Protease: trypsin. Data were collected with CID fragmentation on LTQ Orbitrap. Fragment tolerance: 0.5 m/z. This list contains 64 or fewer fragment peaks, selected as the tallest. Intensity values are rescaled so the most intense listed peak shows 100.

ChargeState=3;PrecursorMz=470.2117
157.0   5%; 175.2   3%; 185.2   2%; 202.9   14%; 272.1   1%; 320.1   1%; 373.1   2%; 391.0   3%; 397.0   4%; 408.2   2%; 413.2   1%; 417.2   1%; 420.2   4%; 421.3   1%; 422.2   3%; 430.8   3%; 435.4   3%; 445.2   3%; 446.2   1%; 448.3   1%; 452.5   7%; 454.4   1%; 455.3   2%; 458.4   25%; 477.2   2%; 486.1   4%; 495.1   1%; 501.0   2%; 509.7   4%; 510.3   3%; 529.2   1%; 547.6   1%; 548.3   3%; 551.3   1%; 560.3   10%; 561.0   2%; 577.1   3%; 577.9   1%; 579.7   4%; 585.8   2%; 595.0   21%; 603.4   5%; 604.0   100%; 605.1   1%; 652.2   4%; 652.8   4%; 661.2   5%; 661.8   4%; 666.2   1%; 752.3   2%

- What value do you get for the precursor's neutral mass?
  The calculation (m/z − 1.00728) × 3 returns 1407.613 Da.

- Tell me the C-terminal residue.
  Lysine (K)

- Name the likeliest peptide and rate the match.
  SDSTEHGFQLC(cam)K
Assignment confidence: almost certain
Could also be: n/a

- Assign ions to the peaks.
  y3 = 420.2, y4 = 548.3, y7(2+) = 445.2, y8(2+) = 509.7, y9(2+) = 560.3, y10(2+) = 604.0, y11(2+) = 661.2, b2 = 202.9, b4 = 391.0, y10-18(2+) = 595.0, b4-18 = 373.1, y3+i = 421.3

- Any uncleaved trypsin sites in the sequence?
  No.